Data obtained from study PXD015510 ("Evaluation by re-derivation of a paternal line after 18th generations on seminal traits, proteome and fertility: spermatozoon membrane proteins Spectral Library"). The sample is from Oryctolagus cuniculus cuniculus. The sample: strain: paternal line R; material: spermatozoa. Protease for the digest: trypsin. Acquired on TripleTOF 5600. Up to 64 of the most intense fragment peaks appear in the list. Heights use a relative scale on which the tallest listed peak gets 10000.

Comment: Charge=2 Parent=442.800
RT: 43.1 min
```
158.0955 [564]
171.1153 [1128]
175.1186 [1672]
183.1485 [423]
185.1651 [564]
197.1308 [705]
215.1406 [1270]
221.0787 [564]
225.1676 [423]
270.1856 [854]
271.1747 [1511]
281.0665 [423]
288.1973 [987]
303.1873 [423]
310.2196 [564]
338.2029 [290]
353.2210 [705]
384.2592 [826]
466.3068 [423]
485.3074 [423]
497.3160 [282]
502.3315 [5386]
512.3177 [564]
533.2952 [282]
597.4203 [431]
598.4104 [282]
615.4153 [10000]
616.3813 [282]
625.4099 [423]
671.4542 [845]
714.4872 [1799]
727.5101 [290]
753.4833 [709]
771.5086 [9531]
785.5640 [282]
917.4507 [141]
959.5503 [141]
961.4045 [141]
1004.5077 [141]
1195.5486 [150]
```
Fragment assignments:
615.4153  y(5)
771.5086  y(7)
502.3315  y(4)
714.4872  y(6)
175.1186  y(1)
271.1747  y(2)-NH3
215.1406  internal-LT
171.1153  b(2)
288.1973  y(2)
270.1856  b(3)
384.2592  y(3)-NH3
753.4833  y(7)-H2O
158.0955  y(1)-NH3
466.3068  b(5)-H2O
485.3074  y(4)-NH3
Matches:
* LGVLTLLR, probability 99%
Calculated mass: 883.5855 Da
Share of listed intensity explained: 79%
Order not shown by the fragments: T5-L6